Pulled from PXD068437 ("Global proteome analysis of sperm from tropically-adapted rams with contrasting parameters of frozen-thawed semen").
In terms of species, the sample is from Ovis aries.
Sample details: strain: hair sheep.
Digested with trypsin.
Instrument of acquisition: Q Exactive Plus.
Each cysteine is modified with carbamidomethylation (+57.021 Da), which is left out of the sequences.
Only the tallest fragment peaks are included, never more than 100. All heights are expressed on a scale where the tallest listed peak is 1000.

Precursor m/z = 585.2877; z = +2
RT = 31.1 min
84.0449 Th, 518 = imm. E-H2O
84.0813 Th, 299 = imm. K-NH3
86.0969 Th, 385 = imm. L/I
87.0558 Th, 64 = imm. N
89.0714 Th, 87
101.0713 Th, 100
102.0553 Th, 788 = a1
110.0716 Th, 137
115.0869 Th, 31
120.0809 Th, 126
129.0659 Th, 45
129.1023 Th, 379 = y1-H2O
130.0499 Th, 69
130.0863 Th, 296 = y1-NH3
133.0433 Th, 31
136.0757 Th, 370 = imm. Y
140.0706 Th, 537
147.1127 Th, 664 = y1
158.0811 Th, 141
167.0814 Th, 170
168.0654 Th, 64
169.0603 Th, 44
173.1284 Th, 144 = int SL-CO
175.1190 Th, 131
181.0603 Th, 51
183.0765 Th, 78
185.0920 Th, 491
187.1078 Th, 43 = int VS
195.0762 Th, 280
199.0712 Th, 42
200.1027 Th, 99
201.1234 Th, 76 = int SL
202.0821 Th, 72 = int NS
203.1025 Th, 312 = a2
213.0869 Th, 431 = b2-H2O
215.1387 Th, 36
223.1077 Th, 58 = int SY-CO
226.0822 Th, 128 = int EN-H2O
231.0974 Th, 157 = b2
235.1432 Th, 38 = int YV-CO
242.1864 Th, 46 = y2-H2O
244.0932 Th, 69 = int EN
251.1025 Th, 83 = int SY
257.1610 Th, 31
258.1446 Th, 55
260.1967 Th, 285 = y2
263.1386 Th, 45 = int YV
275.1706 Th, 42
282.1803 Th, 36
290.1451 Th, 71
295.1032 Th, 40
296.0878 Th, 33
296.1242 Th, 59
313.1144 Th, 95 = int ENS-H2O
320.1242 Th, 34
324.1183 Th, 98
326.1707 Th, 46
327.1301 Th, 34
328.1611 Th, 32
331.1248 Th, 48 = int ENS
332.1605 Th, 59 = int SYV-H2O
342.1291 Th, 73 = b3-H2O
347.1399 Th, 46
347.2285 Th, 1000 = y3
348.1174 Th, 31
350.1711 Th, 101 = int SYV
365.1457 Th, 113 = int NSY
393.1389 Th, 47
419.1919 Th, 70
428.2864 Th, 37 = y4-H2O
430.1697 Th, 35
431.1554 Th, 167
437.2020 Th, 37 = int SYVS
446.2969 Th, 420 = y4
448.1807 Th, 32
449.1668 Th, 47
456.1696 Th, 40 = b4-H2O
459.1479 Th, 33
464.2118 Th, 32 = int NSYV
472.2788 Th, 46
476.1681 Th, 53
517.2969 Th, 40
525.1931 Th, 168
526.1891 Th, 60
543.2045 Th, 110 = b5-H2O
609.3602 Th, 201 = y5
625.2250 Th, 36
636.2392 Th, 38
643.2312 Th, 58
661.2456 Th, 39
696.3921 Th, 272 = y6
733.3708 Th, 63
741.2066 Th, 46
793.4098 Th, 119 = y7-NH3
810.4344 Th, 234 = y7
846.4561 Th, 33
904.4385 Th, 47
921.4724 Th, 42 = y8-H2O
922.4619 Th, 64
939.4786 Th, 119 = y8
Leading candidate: ETENSYVSLK
How sure: 99%
Mods: none; Molecular formula: C50H80N12O20; Intensity explained: 65%; Bond coverage: 8 of 9; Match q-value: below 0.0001; Measured neutral mass: 1168.561 Da; Order not fixed by the main ion series: E1-T2